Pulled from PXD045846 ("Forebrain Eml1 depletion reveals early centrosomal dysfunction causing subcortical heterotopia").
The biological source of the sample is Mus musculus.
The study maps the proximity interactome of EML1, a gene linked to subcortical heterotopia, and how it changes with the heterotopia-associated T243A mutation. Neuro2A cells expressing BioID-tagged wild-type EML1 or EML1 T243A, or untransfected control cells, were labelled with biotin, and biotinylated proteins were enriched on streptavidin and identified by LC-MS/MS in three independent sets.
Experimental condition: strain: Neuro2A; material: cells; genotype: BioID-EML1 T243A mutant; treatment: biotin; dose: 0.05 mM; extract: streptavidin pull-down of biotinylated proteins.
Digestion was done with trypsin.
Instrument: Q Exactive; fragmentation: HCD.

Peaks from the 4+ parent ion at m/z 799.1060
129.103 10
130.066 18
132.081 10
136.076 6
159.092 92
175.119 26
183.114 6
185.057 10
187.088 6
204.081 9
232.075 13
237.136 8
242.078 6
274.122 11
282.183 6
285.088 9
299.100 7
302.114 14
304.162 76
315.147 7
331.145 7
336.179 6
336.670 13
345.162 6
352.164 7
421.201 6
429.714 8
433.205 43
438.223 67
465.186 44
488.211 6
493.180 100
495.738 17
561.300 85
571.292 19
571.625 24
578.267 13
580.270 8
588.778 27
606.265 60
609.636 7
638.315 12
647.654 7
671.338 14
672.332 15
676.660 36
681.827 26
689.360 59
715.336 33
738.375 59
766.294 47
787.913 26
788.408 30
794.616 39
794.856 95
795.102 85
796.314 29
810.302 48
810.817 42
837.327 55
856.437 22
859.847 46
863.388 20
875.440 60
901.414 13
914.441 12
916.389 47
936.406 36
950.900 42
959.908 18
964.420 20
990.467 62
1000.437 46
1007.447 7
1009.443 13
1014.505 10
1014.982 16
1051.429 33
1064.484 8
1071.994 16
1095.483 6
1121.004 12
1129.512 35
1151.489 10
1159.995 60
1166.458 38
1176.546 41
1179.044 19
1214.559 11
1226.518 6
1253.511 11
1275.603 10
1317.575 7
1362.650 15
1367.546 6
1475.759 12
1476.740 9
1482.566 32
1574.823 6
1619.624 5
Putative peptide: SN(-17.03)GGGHLC(+57.02)AVDDSNDHVLSVWDWQKEER, 70%; other, 30%
Labelled peaks:
y1: 175.119
y2: 304.162
y3: 433.205
y4: 561.300
y5: 689.360
y6: 875.440
y6^2: 438.223
y7: 990.467
y7^2: 495.738
y8: 1176.546
y8^2: 588.778
y9^2: 638.315
y10: 1362.650
y10^2: 681.827
y11^2: 738.375
y13^2: 856.437
y13^3: 571.292
y14^3: 609.636
y15^3: 647.654
y16^3: 676.660
y17^2: 1071.994
y18^2: 1129.512
y19^2: 1179.044
y20^2: 1214.559
y21^3: 863.388
b2: 185.057
b3: 242.078
b4: 299.100
b6: 493.180
b7: 606.265
b8: 766.294
b9: 837.327
b10: 936.406
b11: 1051.429
b12: 1166.458
b15: 1482.566
b16: 1619.624
b17^2: 859.847
b18^2: 916.389
b19^2: 959.908
b20^2: 1009.443
b22^2: 1159.995
y5-NH3: 672.332
y5-H2O^2: 336.179
y5-NH3^2: 336.670
y6-NH3^2: 429.714
y8-NH3^2: 580.270
y18-NH3^2: 1121.004
b19-H2O^2: 950.900
b20-H2O^2: 1000.437
b22-NH3^2: 1151.489
a6: 465.186
a7: 578.267
p-NH3^4: 794.856
C(+57.02)A-CO internal: 204.081
C(+57.02)A internal: 232.075
HV internal: 237.136
LC(+57.02) internal: 274.122
WD internal: 302.114
WQ internal: 315.147
C(+57.02)AV internal: 331.145
LC(+57.02)A internal: 345.162
DHV internal: 352.164
imm(W): 159.092
y13^3 M+1: 571.625
p-NH3^4 M+1: 795.102